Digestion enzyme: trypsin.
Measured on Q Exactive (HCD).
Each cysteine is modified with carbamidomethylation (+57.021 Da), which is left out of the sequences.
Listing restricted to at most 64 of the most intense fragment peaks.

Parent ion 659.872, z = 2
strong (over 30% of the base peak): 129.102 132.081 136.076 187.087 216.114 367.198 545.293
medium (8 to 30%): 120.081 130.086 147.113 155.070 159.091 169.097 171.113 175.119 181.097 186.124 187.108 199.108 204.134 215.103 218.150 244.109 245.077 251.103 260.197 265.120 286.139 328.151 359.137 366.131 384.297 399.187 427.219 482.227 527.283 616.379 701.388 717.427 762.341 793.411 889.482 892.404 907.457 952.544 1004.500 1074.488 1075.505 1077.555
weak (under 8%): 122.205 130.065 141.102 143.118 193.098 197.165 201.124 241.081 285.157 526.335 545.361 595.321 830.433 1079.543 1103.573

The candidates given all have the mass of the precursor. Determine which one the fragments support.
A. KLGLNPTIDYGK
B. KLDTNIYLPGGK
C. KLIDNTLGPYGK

A, namely KLGLNPTIDYGK. A count of matched b and y ions gives 9 for A, 3 for B and 5 for C.

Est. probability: 0.99
Annotation: y(1)-H2O+ = 129.102 | y(1)-NH3+ = 130.086 | Imm-Y = 136.076 | y(1)+ = 147.113 | y(2)-H2O+ = 186.124 | y(2)-NH3+ = 187.108 | y(2)+ = 204.134 | GLN internal = 285.157 | y(3)+ = 367.198 | PTID internal = 427.219 | y(4)+ = 482.227 | b(5)+ = 526.335 | y(7)+ = 793.411 | y(8)+ = 907.457 | b(9)+ = 952.544 | y(10)+ = 1077.555
Likely co-fragmented peptide: VDVDGDTLTVQR [z=2] - y(1)+ = 175.119 | b(2)+ = 215.103 | y(5)+ = 616.379 | y(6)+ = 717.427 | y(9)+ = 1004.500 | y(10)+ = 1103.573